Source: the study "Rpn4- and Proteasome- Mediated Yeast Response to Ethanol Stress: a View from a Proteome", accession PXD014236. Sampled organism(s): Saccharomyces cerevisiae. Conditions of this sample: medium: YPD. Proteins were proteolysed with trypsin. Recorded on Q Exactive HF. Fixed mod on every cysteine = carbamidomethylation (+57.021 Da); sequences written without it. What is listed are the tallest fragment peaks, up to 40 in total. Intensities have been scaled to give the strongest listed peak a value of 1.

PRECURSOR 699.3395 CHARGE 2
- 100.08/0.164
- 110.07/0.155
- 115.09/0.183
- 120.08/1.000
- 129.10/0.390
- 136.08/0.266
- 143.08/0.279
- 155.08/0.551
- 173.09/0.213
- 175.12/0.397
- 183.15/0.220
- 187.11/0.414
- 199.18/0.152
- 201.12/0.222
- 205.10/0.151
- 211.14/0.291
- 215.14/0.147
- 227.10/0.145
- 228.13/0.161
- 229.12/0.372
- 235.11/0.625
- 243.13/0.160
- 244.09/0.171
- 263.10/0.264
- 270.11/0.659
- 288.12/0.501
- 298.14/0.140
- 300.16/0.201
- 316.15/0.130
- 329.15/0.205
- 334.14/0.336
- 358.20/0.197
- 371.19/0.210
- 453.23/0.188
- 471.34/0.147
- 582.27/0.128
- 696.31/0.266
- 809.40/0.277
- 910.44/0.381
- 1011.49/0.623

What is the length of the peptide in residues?
Residue count: 12.

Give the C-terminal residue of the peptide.
That is arginine (R).

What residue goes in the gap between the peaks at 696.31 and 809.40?
The spacing comes out at 113.09. That corresponds to leucine or isoleucine (L/I), residue mass 113.08.

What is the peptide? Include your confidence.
{"ATDVTTLNEMFR": 0.99}

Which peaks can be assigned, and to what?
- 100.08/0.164 ?
- 110.07/0.155 ?
- 115.09/0.183 ?
- 120.08/1.000 imm(F)
- 129.10/0.390 ?
- 136.08/0.266 ?
- 143.08/0.279 ?
- 155.08/0.551 b2-H2O
- 173.09/0.213 b2
- 175.12/0.397 y1
- 183.15/0.220 ?
- 187.11/0.414 ?
- 199.18/0.152 ?
- 201.12/0.222 internal VT
- 205.10/0.151 ?
- 211.14/0.291 ?
- 215.14/0.147 internal TL
- 227.10/0.145 ?
- 228.13/0.161 internal LN
- 229.12/0.372 ?
- 235.11/0.625 ?
- 243.13/0.160 ?
- 244.09/0.171 internal NE
- 263.10/0.264 ?
- 270.11/0.659 b3-H2O
- 288.12/0.501 b3
- 298.14/0.140 internal TDV-H2O
- 300.16/0.201 ?
- 316.15/0.130 internal TDV
- 329.15/0.205 ?
- 334.14/0.336 ?
- 358.20/0.197 ?
- 371.19/0.210 ?
- 453.23/0.188 y3
- 471.34/0.147 ?
- 582.27/0.128 y4
- 696.31/0.266 y5
- 809.40/0.277 y6
- 910.44/0.381 y7
- 1011.49/0.623 y8